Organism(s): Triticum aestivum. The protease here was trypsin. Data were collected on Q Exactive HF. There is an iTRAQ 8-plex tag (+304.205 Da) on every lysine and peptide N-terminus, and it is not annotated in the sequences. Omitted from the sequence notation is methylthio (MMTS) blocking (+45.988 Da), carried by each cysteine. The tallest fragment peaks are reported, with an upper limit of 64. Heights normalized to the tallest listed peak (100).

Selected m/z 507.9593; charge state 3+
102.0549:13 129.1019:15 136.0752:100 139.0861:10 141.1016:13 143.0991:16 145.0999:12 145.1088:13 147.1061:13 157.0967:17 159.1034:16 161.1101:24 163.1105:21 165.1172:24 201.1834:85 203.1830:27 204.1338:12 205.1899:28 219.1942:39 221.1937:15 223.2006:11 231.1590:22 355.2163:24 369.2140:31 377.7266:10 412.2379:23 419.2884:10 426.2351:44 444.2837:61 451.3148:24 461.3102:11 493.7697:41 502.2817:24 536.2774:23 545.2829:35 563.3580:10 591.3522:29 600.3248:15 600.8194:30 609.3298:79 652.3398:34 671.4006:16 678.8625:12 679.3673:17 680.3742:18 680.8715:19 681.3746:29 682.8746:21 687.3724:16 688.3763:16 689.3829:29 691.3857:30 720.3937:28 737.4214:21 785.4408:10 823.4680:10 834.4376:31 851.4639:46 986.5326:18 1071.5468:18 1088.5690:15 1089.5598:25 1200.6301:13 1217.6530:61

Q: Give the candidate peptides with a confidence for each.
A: RFENYGK
Assignment confidence: 0.90

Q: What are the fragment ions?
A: 102.0549 is imm(E), 136.0752 is imm(Y), 231.1590 is b1++, 369.2140 is b3++, 426.2351 is b4++, 451.3148 is y1, 461.3102 is b1, 502.2817 is p-NH3+++, 536.2774 is b6++, 591.3522 is b2-NH3, 671.4006 is y3, 720.3937 is b3-NH3, 737.4214 is b3, 785.4408 is y4, 823.4680 is a4, 834.4376 is b4-NH3, 851.4639 is b4, 1071.5468 is b6

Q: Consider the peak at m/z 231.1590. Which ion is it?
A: The m/z 231.1590 peak is b1++, meaning the first residue (R), charge 2+.

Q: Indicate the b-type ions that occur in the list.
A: b1, b3, b4 and b6.

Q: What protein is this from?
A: Photosystem I reaction center subunit III (CFC21_079761, A0A9R1I0L0), residues 125 to 131; number of other genes with the same peptide: 2.

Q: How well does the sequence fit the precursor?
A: Using the theoretical m/z of 507.9593, one obtains an error of 0.0 ppm.